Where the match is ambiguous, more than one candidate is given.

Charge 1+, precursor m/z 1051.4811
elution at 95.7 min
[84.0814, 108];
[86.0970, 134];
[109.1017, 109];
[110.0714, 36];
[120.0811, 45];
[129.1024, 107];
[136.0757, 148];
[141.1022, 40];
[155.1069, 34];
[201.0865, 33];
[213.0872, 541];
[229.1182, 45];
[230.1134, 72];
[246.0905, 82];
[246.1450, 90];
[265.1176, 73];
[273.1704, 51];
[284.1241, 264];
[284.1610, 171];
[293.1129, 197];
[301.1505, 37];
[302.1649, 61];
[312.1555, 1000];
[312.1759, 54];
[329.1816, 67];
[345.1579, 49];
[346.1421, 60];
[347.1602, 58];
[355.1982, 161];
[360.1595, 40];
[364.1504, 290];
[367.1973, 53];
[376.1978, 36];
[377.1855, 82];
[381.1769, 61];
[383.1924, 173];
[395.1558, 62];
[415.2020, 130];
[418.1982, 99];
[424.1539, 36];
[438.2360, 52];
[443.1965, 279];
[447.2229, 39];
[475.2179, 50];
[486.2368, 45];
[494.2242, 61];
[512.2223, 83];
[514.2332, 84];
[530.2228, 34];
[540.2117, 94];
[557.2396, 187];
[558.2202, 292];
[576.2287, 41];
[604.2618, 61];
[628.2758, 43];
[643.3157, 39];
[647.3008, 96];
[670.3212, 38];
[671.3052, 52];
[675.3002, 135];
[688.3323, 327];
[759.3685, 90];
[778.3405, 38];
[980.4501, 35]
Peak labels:
- 86.0970: Imm-L/I
- 136.0757: Imm-Y
- 246.1450: y2
- 265.1176: a2
- 284.1241: internal APD
- 293.1129: b2
- 312.1555: internal PDV
- 345.1579: internal VMN
- 346.1421: internal DVM
- 364.1504: b3
- 377.1855: y3
- 383.1924: internal APDV
- 443.1965: b4-H2O
- 557.2396: internal PDVMN
- 558.2202: b5-H2O
- 576.2287: b5
- 647.3008: a6
- 670.3212: y6-H2O
- 671.3052: y6-NH3
- 675.3002: b6
- 688.3323: y6
- 759.3685: y7
Sequences that fit:
* YEAPDVMNL - 99%
Modifications: none
Precursor mass error: +4.4 ppm
Cleavages seen: 5 of 8
Source protein: Nucleoporin SEH1 (SEH1L, Q96EE3)
Location: 142-150
Protein's organism: Homo sapiens
Measured neutral mass: 1050.474 Da
Order not fixed by the main ion series: Y1-E2, P4-D5, N8-L9

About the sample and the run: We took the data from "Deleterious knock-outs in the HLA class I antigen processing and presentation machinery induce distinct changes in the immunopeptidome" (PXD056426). Sample source (organism): Homo sapiens. Sample details: strain: HAP1; material: cultured cells; extract: HLA class I immunopeptides (W6/32 immunoprecipitation). The experiment did not involve protease digestion of the sample. The mass spectrometer used was Q Exactive HF, with HCD as the fragmentation method.